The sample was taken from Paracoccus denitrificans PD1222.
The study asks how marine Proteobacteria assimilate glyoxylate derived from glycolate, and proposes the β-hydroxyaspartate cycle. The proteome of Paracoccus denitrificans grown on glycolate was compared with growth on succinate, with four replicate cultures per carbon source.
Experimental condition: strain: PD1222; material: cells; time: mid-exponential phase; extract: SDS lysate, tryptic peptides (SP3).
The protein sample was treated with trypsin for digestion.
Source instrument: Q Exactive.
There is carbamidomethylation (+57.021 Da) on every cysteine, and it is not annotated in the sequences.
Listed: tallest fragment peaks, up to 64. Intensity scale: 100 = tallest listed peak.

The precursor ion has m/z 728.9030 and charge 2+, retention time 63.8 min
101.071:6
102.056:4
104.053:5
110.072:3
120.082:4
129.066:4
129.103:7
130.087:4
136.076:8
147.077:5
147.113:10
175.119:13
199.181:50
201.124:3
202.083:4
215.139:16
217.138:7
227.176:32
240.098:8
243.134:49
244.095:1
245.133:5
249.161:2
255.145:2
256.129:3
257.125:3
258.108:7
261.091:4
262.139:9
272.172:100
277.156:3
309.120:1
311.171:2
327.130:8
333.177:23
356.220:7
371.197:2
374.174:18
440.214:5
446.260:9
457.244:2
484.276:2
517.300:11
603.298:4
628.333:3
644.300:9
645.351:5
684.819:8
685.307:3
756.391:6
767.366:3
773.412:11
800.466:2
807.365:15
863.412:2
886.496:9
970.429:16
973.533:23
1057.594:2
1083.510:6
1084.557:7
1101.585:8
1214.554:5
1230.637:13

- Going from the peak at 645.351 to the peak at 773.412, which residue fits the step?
  Between the peaks lies a gap of 128.061, matching glutamine (Q), for which the residue mass is 128.059.

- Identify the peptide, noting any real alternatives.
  {"ILEQSLQQAIADK": "99%"}

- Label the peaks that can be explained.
  101.071 imm. Q, 102.056 imm. E, 129.103 y1-H2O, 130.087 y1-NH3, 147.113 y1, 199.181 a2, 227.176 b2, 262.139 y2, 333.177 y3, 356.220 b3, 446.260 y4, 457.244 int(QSLQ), 484.276 b4, 517.300 y5, 628.333 y6-NH3, 645.351 y6, 756.391 y7-NH3, 773.412 y7, 886.496 y8, 973.533 y9, 1084.557 y10-NH3, 1101.585 y10, 1230.637 y11

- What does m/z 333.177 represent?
  The ion y3 accounts for m/z 333.177: the last 3 residues (ADK), charge 1+.

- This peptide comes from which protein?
  Phosphate transport system permease protein PstA (Pden_4328, A1BA48), residues 100 to 112.